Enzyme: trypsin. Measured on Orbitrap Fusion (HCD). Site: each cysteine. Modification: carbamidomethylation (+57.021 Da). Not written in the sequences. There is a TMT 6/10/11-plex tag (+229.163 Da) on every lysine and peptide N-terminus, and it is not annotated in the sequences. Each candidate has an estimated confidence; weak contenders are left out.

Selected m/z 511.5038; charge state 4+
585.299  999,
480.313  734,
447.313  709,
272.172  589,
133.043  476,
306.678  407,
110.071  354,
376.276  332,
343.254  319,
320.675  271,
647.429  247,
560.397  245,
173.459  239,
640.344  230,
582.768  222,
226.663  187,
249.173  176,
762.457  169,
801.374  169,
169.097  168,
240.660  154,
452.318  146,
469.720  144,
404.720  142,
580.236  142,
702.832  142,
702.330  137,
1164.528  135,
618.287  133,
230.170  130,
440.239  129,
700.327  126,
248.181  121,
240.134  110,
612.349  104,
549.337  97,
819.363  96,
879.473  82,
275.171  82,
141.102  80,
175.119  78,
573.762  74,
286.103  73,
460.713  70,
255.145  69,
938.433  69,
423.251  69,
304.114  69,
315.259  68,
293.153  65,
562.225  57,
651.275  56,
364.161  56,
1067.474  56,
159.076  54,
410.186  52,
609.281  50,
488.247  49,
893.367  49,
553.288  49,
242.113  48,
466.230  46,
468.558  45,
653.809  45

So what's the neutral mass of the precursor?
Neutral mass: 2041.986 Da; formula: (m/z − 1.00728) × 4.

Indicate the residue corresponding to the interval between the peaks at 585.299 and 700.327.
The interval measures 115.028 and matches aspartate (D), residue mass 115.027.

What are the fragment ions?
ion	m/z
y1	175.119
y2	272.172
y4	488.247
y5	585.299
y5++	293.153
y6	700.327
y7	801.374
y8	938.433
y8++	469.720
y9	1067.474
y10	1164.528
y10++	582.768
y11++	618.287
y12++	653.809
y13++	702.330
y13+++	468.558
b1	343.254
b2	480.313
b2++	240.660
b3	640.344
b3++	320.675
b5++	404.720
b6	879.473
b6++	440.239
b8++	553.288
y2-NH3	255.145
y8-H2O++	460.713
y10-H2O++	573.762
y11-H2O++	609.281
a1	315.259
a2	452.318
a3	612.349
int. PA-CO	141.102
int. PA	169.097
int. PAA	240.134
int. PEH	364.161
int. PAAPE	466.230
int. PEHTD	580.236
imm H	110.071
imm C(cam)	133.043
cleaved tag	230.170
y13++ isotope	702.832

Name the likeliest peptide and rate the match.
* LHCPAAPEHTDPSEPR 99%

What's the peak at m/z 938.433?
m/z 938.433 is y8: the last 8 residues (HTDPSEPR), charge 1+.

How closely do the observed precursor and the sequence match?
Calculated m/z: 511.5033; error: +0.9 ppm.